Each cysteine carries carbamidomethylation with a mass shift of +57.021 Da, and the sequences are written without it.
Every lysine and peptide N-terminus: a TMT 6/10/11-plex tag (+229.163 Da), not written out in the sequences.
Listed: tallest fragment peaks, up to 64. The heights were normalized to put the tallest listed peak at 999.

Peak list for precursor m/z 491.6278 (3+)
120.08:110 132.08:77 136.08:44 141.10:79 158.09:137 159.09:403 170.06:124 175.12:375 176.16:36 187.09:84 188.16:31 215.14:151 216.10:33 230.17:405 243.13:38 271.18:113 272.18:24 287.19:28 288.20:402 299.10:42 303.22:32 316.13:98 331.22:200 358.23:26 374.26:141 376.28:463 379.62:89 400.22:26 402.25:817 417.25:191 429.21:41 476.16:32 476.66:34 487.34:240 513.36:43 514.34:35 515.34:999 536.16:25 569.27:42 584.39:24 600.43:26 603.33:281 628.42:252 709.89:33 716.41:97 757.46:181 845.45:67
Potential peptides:
1. TALLELWELR	0.99
Modifications: only the fixed ones | Theoretical neutral mass: 1471.8602 Da | Error: +1.0 ppm | Explained intensity: 79% | Bonds covered: 9 of 9 | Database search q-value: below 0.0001 | Species: Mus musculus | Precursor neutral mass: 1471.862 Da | Residues the ladder does not order: none
Identified fragments: b3 at 515.34 | b2 at 402.25 | intact tag at 230.17 | immonium W at 159.09 | y2 at 288.20 | y1 at 175.12 | y4 at 603.33 | b4 at 628.42 | a3 at 487.34 | b1 at 331.22 | y3 at 417.25 | b5 at 757.46 | int. LE-CO at 215.14 | a2 at 374.26 | y1-NH3 at 158.09 | y2-NH3 at 271.18 | int. WE at 316.13 | y5 at 716.41 | y6 at 845.45 | int. ELW at 429.21 | int. LE at 243.13 | a1 at 303.22 | a4 at 600.43 | y3-NH3 at 400.22

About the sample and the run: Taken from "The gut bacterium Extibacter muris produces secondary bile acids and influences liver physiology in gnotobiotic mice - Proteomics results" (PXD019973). Sample from Mus musculus. Conditions of this sample: material: liver. Digestion: trypsin. Acquired on Q Exactive HF.